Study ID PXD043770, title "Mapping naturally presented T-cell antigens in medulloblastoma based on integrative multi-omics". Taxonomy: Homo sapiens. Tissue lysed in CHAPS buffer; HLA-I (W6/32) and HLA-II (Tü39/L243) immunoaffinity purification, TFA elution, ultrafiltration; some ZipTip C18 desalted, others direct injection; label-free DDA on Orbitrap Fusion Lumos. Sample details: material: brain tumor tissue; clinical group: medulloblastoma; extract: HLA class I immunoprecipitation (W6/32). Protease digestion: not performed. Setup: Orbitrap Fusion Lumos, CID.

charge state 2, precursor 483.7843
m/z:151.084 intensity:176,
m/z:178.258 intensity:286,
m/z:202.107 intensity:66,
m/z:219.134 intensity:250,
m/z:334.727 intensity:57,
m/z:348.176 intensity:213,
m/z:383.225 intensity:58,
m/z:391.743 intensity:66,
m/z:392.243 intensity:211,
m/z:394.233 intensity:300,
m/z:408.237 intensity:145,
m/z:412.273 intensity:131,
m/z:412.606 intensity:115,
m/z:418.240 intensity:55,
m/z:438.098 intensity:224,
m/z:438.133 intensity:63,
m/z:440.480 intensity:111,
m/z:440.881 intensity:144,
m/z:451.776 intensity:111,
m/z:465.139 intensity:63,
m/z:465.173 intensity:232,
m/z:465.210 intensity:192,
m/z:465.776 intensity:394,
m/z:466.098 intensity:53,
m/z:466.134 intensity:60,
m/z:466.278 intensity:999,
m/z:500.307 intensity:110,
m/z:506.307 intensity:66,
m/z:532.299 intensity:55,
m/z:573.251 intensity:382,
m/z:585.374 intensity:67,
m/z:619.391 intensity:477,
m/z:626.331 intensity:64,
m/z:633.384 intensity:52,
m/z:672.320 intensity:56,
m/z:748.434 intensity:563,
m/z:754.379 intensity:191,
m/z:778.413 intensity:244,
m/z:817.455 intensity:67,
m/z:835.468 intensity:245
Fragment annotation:
- y2, 219.13
- y3, 348.18
- y5, 532.30
- b5, 506.31
- b6, 619.39
- b7, 748.43
- b8, 835.47
- b8++, 418.24
- b8-H2O, 817.46
Peptide call: AHIIALESI
Certainty: very high, 99%
Molecular formula: C44H75N11O13; Theoretical neutral mass: 965.5546 Da; Error: -0.6 ppm; Bonds covered: 5 of 8; Stretches of unproven order: A1-I4